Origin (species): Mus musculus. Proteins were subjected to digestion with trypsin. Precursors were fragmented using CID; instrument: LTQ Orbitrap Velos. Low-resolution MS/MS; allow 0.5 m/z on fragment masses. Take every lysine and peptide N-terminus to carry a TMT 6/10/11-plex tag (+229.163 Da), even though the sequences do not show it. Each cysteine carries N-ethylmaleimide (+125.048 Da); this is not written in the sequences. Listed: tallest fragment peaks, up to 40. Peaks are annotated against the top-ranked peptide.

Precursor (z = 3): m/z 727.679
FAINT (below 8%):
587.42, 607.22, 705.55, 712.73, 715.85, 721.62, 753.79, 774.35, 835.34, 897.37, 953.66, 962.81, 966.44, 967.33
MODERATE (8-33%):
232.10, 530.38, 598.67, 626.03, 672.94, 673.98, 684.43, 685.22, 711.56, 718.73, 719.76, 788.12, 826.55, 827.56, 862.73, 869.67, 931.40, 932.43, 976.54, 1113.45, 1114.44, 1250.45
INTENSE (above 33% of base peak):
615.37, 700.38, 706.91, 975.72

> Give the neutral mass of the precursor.
Evaluating 3 × (m/z − 1.00728) gives 2180.015 Da.

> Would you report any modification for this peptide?
The answer is no.

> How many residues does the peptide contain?
The peptide is 15 residues long.

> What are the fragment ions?
  232.10 y(2)
  607.22 y(5)
  931.40 y(8)
  835.34 b(4)
  966.44 b(5)
  1113.45 b(6)
  1250.45 b(7)
  626.03 b(7)++
  788.12 b(10)++
  869.67 b(11)++
  975.72 b(13)++
  721.62 prec-H2O+++
  1114.44 b(6) isotope

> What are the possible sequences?
FTCEMFHPNIYPDGR - 99%

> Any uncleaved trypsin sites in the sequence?
No.

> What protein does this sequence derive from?
Ubiquitin-conjugating enzyme E2 G2 (Ube2g2, P60605), residues 73 to 87.

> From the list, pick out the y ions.
y2, y5 and y8.